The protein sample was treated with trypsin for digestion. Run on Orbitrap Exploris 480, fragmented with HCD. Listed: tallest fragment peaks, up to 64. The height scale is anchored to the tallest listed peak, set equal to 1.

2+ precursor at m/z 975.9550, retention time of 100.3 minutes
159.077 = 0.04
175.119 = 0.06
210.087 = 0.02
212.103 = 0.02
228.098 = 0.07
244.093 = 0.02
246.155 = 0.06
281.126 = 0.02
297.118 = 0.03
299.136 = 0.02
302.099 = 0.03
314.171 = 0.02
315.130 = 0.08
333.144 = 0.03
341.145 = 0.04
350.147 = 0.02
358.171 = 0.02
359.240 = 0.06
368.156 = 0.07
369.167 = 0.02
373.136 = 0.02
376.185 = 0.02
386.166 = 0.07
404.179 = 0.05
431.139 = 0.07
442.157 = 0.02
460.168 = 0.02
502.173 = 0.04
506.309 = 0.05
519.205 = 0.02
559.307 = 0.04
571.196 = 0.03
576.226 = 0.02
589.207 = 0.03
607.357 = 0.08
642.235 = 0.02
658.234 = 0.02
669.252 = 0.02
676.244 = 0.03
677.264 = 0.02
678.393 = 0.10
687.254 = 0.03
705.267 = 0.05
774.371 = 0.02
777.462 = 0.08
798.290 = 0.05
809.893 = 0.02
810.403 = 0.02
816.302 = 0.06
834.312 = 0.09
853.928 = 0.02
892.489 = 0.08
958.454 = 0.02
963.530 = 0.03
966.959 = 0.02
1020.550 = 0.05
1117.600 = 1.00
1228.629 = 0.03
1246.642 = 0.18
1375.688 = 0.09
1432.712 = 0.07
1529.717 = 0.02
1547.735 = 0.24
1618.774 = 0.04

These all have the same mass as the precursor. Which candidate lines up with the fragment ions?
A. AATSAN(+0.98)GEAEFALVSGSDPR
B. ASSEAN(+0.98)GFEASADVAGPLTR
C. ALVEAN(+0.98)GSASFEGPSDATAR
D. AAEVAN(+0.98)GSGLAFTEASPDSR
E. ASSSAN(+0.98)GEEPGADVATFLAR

Pick E, ASSSAN(+0.98)GEEPGADVATFLAR. In terms of matched b and y ions, the counts are 1 for A, 2 for B, 3 for C, 1 for D and 26 for E.

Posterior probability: 0.99
What each peak is: 159.077 -> b2, 175.119 -> y1, 228.098 -> b3-H2O, 244.093 -> internal AN(+0.98)G, 246.155 -> y2, 302.099 -> internal N(+0.98)GE, 315.130 -> b4-H2O, 333.144 -> b4, 341.145 -> internal PGAD, 359.240 -> y3, 373.136 -> internal AN(+0.98)GE, 376.185 -> a5, 386.166 -> b5-H2O, 404.179 -> b5, 431.139 -> internal N(+0.98)GEE, 502.173 -> b6-NH3, 506.309 -> y4, 519.205 -> b6, 559.307 -> y11++, 576.226 -> b7, 607.357 -> y5, 678.393 -> y6, 687.254 -> b8-H2O, 705.267 -> b8, 774.371 -> y15++, 777.462 -> y7, 809.893 -> y16++, 816.302 -> b9-H2O, 834.312 -> b9, 892.489 -> y8, 963.530 -> y9, 966.959 -> precursor-H2O++, 1020.550 -> y10, 1117.600 -> y11, 1228.629 -> y12-H2O, 1246.642 -> y12, 1375.688 -> y13, 1432.712 -> y14, 1529.717 -> y15-H2O, 1547.735 -> y15, 1618.774 -> y16